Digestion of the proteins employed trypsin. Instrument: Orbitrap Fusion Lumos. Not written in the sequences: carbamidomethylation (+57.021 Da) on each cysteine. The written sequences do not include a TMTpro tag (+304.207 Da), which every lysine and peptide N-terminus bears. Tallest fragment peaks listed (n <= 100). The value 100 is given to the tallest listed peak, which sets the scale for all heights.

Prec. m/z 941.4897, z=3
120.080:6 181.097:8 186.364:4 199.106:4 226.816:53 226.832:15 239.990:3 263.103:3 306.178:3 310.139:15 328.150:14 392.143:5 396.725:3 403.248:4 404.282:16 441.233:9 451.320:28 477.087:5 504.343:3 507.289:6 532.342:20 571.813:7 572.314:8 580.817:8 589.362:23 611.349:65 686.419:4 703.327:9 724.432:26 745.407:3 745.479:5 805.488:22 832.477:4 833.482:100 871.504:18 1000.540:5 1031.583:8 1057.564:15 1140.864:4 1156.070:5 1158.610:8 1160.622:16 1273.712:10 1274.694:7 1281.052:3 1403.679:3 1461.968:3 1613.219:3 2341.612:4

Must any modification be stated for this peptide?
No reportable modification.

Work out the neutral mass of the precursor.
It is 2821.447 Da, since (m/z − 1.00728) × 3 gives that value.

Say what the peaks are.
ion	m/z
y(1)	451.320
y(2)	611.349
y(2)^2	306.178
y(3)	724.432
y(4)	871.504
y(5)	1000.540
y(6)	1057.564
y(7)	1158.610
b(1)	404.282
b(3)	532.342
b(4)	589.362
b(5)	686.419
b(6)	833.482
b(8)	1031.583
b(9)	1160.622
b(10)	1273.712
a(3)	504.343
a(6)	805.488
int. PT-H2O	181.097
int. PT	199.106
int. FD	263.103
int. PTE-H2O	310.139
int. PTE	328.150
int. FDE	392.143
int. PTEL	441.233
int. PTELFD	703.327
imm(F)	120.080

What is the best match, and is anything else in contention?
#1 VGAGPFPTELFDETGEFLCK: confident